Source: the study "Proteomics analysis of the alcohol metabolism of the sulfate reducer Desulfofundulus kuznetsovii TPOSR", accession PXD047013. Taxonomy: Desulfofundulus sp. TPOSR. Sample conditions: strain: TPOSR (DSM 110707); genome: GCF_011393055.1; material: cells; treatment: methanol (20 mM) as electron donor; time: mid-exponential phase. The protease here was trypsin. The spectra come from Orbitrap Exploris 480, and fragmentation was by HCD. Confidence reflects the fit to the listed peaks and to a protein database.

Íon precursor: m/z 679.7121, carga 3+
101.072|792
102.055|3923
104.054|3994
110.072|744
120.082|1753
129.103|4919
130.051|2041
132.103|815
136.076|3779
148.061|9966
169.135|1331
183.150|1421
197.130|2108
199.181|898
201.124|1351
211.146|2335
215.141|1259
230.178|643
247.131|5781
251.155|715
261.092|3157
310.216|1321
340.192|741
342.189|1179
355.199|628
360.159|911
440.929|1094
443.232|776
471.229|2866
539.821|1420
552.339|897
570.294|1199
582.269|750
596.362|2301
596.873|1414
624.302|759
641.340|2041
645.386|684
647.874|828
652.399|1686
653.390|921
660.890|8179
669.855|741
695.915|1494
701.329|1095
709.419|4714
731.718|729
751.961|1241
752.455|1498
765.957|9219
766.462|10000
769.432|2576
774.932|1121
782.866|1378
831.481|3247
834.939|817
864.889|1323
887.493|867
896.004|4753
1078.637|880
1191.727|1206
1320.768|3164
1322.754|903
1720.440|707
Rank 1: KGQQQAKPVLLEPIMEVE
Conf.: 99%
Modifications: none
Chemical formula: C90H153N23O28S
Precursor mass error: +8.3 ppm
Explained intensity: 72%
Protein: Elongation factor G (SAMN02745219_00901, A0A1M6DGA6)
Location: 566-583
Observed mass: 2036.114 Da
Termini: one end was not made by the enzyme
Order not shown by the fragments: K1-Q5, P8-L10
Peak identities: 148.061 = y(1) +E, 247.131 = y(2) +V, 570.294 = b(5), 641.340 = b(6) +A, 769.432 = b(7) +K, 1078.637 = b(10) +PVL, 539.821 = b(10)++, 1191.727 = b(11) +L, 596.362 = b(11)++, 1320.768 = b(12) +E, 660.890 = b(12)++, 709.419 = b(13)++ +P, 765.957 = b(14)++ +I, 831.481 = b(15)++ +M, 896.004 = b(16)++ +E, 130.051 = y(1)-H2O, 624.302 = b(6)-NH3, 887.493 = b(16)-NH3++, 169.135 = int PV-CO, 183.150 = int PI-CO, 197.130 = int PV, 211.146 = int PI, 261.092 = int ME, 310.216 = int PVL, 342.189 = int PIM, 360.159 = int MEV, 471.229 = int EPIM, 552.339 = int PVLLE, 101.072 = imm. Q, 102.055 = imm. E, 104.054 = imm. M, 766.462 = b(14)++ iso1